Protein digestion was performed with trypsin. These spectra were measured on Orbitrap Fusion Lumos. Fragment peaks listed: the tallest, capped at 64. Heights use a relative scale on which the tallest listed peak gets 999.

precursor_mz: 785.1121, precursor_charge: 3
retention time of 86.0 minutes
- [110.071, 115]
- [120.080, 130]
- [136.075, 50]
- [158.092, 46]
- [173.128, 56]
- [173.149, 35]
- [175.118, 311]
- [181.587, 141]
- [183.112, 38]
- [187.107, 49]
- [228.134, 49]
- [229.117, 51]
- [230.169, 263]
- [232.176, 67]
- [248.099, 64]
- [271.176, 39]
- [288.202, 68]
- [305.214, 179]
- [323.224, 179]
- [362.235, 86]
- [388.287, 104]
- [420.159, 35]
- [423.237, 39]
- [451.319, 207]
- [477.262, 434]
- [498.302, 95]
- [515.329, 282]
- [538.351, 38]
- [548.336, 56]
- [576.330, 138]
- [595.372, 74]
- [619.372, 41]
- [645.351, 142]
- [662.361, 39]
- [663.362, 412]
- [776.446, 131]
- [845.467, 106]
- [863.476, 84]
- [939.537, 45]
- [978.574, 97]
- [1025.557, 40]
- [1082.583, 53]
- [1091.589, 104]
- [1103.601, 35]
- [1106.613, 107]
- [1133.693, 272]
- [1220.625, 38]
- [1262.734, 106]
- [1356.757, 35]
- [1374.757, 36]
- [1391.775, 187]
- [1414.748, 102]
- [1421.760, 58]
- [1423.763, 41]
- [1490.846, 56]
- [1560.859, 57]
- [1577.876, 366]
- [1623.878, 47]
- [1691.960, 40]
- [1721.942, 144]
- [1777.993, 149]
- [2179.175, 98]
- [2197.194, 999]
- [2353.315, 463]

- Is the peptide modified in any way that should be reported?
  Yes, it has a TMTpro tag on the N-terminus and a TMTpro tag on K11.

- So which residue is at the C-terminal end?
  Arginine (R).

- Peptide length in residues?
  Number of residues: 16.

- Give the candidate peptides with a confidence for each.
  (+304.21)-GDVSISVEEGK(+304.21)ENLLR (99%)

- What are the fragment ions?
  158.092 y(1)-NH3, 175.118 y(1), 187.107 int. VS, 228.134 int. NL, 229.117 int. VE, 271.176 y(2)-NH3, 288.202 y(2), 305.214 cleaved tag, 362.235 b(1), 477.262 b(2), 498.302 y(4)-NH3, 515.329 y(4), 548.336 a(3), 576.330 b(3), 619.372 int. EGK(+304.21), 645.351 b(4)-H2O, 663.362 b(4), 776.446 b(5), 845.467 b(6)-H2O, 863.476 b(6), 1091.589 b(8), 1133.693 y(7), 1220.625 b(9), 1262.734 y(8), 1374.757 y(9)-NH3, 1391.775 y(9), 1490.846 y(10), 1560.859 y(11)-NH3, 1577.876 y(11), 1777.993 y(13), 2353.315 precursor

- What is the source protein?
  Bifunctional glutamate/proline--tRNA ligase (Eprs1, Q8CGC7), residues 26 to 41.

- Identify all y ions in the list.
  y1, y2, y4, y7, y8, y9, y10, y11 and y13.